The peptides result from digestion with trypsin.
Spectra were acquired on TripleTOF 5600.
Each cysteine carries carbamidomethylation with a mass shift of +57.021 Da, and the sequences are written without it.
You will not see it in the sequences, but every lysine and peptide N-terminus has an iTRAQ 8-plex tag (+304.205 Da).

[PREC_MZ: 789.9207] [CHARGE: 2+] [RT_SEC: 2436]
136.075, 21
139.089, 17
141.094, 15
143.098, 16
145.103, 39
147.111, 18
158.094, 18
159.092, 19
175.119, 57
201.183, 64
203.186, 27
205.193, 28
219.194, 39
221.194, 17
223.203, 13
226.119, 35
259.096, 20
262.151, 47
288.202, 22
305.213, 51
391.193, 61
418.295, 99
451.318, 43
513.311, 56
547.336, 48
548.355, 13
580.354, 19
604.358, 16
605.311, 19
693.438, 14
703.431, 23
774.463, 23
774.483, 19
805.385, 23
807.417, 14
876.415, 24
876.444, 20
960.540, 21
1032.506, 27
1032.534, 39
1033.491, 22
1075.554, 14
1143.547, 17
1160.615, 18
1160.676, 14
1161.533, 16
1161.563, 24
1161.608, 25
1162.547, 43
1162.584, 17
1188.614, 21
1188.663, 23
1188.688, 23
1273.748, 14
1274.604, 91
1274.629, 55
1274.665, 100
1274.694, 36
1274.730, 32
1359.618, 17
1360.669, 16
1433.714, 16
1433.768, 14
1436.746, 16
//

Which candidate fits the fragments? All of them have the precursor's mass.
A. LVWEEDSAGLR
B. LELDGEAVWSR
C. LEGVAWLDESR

C. The b and y ions that match come to 6 for A, 7 for B and 14 for C.

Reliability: 0.99
Peak labels: 158.09 y1-NH3+; 159.09 Imm-W; 175.12 y1+; 262.15 y2+; 305.21 intact tag; 391.19 y3+; 418.30 b1+; 547.34 b2+; 604.36 b3+; 703.43 b4+; 774.46 b5+; 805.39 y6+; 876.42 y7+; 960.54 b6+; 1032.51 y9+; 1143.55 y10-H2O+; 1161.56 y10+; 1188.66 b8+